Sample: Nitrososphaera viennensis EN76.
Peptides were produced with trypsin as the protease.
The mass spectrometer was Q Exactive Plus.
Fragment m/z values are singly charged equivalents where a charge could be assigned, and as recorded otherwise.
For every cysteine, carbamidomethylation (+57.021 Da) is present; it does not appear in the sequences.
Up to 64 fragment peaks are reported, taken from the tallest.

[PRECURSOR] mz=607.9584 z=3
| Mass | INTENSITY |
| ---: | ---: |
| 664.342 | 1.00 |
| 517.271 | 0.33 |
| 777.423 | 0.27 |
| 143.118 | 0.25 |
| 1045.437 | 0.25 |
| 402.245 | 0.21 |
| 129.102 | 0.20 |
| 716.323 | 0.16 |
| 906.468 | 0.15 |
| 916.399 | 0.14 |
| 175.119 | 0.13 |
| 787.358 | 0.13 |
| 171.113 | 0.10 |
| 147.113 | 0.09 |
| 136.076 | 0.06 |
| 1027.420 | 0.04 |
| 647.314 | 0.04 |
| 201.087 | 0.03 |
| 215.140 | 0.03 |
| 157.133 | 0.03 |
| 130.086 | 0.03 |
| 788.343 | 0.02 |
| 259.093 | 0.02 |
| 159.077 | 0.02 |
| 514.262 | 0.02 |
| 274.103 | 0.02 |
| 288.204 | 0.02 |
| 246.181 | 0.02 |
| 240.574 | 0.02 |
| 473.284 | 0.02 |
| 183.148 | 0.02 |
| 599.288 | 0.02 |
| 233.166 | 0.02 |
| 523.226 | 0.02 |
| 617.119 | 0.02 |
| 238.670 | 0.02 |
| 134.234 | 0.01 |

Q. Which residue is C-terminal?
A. Arginine, R.

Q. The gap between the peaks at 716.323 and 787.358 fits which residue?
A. The spacing of 71.035 matches alanine (A), whose residue mass is 71.037.

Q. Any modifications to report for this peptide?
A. No, there is none to report.

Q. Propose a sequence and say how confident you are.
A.
1. KENAASDAEEIFDNIR (0.99)

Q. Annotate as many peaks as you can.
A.
| m/z | ion |
|---|---|
| 159.077 | int AS |
| 175.119 | y1+ |
| 201.087 | int AE |
| 259.093 | int EE |
| 274.103 | int ASD |
| 288.204 | y2+ |
| 402.245 | y3+ |
| 514.262 | b5+ |
| 517.271 | y4+ |
| 523.226 | b10++ |
| 647.314 | y5-NH3+ |
| 664.342 | y5+ |
| 716.323 | b7+ |
| 777.423 | y6+ |
| 787.358 | b8+ |
| 906.468 | y7+ |
| 916.399 | b9+ |
| 1027.420 | b10-H2O+ |
| 1045.437 | b10+ |

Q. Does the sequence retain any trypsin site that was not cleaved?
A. The count is 1, after K1.

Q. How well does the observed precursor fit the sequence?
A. By calculation the m/z is 607.9586, which means an error of -0.4 ppm.

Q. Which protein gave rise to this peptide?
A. Putative transcriptional regulator, TetR family (Modular protein) (NVIE_002180, A0A060HLG6), residues 147 to 162.